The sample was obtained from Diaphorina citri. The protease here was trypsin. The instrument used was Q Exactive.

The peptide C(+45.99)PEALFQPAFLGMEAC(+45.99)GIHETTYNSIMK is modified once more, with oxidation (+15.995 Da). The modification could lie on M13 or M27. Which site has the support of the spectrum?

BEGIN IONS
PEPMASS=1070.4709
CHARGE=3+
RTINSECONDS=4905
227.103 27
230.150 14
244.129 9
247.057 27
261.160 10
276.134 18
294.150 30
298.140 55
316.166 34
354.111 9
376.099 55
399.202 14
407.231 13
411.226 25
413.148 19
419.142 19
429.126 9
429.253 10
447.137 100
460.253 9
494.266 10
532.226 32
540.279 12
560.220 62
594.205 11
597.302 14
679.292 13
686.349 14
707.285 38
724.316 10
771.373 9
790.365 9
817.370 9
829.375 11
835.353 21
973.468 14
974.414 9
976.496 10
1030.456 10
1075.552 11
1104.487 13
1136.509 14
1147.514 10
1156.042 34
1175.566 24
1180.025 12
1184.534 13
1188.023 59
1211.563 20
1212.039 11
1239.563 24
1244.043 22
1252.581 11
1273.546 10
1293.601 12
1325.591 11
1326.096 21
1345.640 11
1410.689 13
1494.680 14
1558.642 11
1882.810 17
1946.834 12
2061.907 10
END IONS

The residue carrying it is M27: C(+45.99)PEALFQPAFLGMEAC(+45.99)GIHETTYNSIM(+15.99)K. The ions y2 at 294.150, y8 at 973.468 and y10 at 1239.563 fit M27 and not M13.

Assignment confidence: near certain, 99%
Annotation:
int PE	227.10
y2-64	230.15
b2	247.06
int LF	261.16
int FQ	276.13
y2	294.15
int PEA	298.14
int PAF	316.17
b3	376.10
y3	407.23
int PEAL	411.23
a4	419.14
b4-18	429.13
int PAFL	429.25
b4	447.14
int ALFQ	460.25
y4	494.27
a5	532.23
b5	560.22
a6	679.29
int PEALFQ	686.35
b6	707.29
y6	771.37
b7	835.35
y8	973.47
y18(2+)	1030.46
y10-64	1175.57
y21(2+)	1188.02
y10	1239.56
y23-64(2+)	1293.60
y23(2+)	1325.59
y23(2+)+i	1326.10
y13-64	1494.68
y13	1558.64
y17-64	1882.81
y17	1946.83